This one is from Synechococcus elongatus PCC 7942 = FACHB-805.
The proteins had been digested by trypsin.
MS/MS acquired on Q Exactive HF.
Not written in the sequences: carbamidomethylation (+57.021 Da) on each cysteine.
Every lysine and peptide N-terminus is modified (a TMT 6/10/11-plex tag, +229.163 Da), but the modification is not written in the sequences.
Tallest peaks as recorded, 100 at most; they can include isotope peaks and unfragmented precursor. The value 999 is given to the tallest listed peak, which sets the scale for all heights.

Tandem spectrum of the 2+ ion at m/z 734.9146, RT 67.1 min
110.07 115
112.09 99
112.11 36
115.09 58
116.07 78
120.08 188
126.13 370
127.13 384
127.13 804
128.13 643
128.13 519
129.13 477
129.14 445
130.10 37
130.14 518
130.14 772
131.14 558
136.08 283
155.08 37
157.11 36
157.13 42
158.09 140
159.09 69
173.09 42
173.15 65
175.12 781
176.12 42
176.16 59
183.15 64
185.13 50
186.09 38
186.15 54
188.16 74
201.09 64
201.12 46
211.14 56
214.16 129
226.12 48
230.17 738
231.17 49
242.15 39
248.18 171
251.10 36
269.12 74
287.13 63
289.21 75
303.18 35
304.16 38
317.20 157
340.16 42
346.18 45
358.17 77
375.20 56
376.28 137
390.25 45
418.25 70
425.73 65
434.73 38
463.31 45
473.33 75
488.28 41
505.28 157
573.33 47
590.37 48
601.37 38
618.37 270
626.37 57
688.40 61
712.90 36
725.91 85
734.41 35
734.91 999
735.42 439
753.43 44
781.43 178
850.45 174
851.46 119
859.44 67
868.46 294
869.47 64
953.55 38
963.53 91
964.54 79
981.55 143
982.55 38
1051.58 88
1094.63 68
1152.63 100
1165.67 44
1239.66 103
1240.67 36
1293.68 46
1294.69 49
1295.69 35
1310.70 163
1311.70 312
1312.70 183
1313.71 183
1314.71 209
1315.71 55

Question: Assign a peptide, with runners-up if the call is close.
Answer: STSLYSLLAER
Confidence in the match: 0.99

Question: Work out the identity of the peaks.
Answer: parent^2+ = 734.91, reporter = 127.13, y1 = 175.12, reporter = 130.14, whole tag = 230.17, reporter = 128.13, reporter = 131.14, reporter = 128.13, reporter = 130.14, reporter = 129.13, reporter = 129.14, parent^2+ M+1 = 735.42, reporter = 127.13, reporter = 126.13, b6 = 868.46, imm(Y) = 136.08, b4 = 618.37, b5 = 781.43, b6-H2O = 850.45, b1 = 317.20, b3 = 505.28, b7 = 981.55, y1-NH3 = 158.09, b6-H2O M+1 = 851.46, y10 = 1152.63, imm(R-NH3) = 112.09, b7-H2O = 963.53, y9 = 1051.58, parent-H2O^2+ = 725.91, b7-H2O M+1 = 964.54, y3-NH3 = 358.17, a1 = 289.21, b2 = 418.25, b8 = 1094.63, b6 M+1 = 869.47, internal AE = 201.09, y2-NH3 = 287.13, y6 = 688.40, y3 = 375.20, internal LA = 185.13, whole tag M+1 = 231.17, a4 = 590.37, internal SL = 201.12, a2 = 390.25, b9 = 1165.67, a5 = 753.43, internal AE-CO = 173.09, y1 M+1 = 176.12, internal LA-CO = 157.13, y4 = 488.28, a7 = 953.55, y5 = 601.37, y2 = 304.16, b7 M+1 = 982.55, y1-H2O = 157.11, internal YS = 251.10